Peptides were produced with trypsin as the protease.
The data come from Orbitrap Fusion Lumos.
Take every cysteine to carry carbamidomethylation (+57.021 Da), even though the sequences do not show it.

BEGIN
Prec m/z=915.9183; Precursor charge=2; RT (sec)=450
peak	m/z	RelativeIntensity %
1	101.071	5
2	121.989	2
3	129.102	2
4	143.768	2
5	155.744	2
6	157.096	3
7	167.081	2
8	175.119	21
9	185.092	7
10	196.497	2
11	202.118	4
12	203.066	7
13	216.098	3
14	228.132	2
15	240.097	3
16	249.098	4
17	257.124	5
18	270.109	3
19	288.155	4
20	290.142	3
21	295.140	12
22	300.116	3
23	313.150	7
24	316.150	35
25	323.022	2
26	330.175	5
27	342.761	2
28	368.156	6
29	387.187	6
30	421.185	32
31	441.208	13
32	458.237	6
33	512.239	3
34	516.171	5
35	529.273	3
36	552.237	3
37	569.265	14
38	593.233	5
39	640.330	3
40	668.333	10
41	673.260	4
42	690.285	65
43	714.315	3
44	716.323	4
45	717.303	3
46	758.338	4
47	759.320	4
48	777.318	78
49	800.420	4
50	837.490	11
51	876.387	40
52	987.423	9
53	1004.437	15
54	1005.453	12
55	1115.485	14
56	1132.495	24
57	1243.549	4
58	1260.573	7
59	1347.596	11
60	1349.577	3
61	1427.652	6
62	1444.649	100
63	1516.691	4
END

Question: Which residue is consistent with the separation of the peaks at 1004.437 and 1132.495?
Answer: Here the gap is 128.058, a match for glutamine (Q) with its residue mass of 128.059.

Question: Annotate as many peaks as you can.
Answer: y1 +R (175.119) | y2 +D (290.142) | y3 +M (421.185) | y5 +GD (593.233) | y6 +P (690.285) | y7 +S (777.318) | y8 +V (876.387) | y9 +Q (1004.437) | y10 +Q (1132.495) | y12 +SQ (1347.596) | y13 +P (1444.649) | y14 2+ +A (758.338) | b2 +SD (203.066) | b3 +I (316.150) | b4 +A (387.187) | y6-NH3 (673.260) | y9-NH3 (987.423) | y10-NH3 (1115.485) | y13-NH3 2+ (714.315) | a3 (288.155) | int(PS-CO) (157.096) | int(PS-H2O) (167.081) | int(PS) (185.092) | int(SQ) (216.098) | int(QV) (228.132) | int(QQ) (257.124) | int(PGD) (270.109) | int(PSQ-H2O) (295.140) | int(PSQ) (313.150) | int(PSQQ) (441.208) | int(PGDMD) (516.171) | int(PSQQQ) (569.265) | int(PSQQQV) (668.333) | immonium Q (101.071)

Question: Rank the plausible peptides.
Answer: SDIAPSQQQVSPGDMDR (99%)

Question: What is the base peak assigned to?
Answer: m/z 1444.649 = y13; the last 13 residues (PSQQQVSPGDMDR), charge 1+.